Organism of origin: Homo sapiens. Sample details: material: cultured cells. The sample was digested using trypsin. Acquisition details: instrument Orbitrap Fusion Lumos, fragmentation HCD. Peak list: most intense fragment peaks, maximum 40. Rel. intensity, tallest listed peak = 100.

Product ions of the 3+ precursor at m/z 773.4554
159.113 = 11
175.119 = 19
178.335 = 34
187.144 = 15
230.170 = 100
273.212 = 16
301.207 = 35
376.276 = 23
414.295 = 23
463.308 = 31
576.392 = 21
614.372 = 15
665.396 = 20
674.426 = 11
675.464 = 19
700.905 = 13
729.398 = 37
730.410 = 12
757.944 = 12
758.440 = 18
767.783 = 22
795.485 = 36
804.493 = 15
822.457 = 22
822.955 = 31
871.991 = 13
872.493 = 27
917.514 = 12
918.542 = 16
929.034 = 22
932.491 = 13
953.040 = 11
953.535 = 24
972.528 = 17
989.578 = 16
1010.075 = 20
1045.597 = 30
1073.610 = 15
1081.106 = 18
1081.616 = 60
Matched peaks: 230.170 -> cleaved tag | 273.212 -> a1 | 301.207 -> b1 | 376.276 -> y1 | 414.295 -> b2 | 463.308 -> y2 | 576.392 -> y3 | 614.372 -> b4 | 665.396 -> b9++ | 675.464 -> y4 | 700.905 -> b10++ | 729.398 -> b5 | 757.944 -> b11++ | 758.440 -> b11++ M+1 | 767.783 -> prec-NH3+++ | 795.485 -> y11++ | 804.493 -> y5 | 822.457 -> b12++ | 822.955 -> b12++ M+1 | 871.991 -> b13++ | 872.493 -> b13++ M+1 | 917.514 -> y13++ | 918.542 -> y6 | 953.040 -> y14++ | 953.535 -> y14++ M+1 | 972.528 -> b8 | 989.578 -> y7
Hits:
1. (tmt)-ALAEN(deam)SGVK(tmt)ANEVISK(tmt) 99%
Molecular formula: C93[13C]12H179N22[15N]3O32 | Error: -0.8 ppm | Explained intensity: 70% | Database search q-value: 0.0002 | Species: Homo sapiens | Measured neutral mass: 2317.344 Da | Order not fixed by the main ion series: S6-V8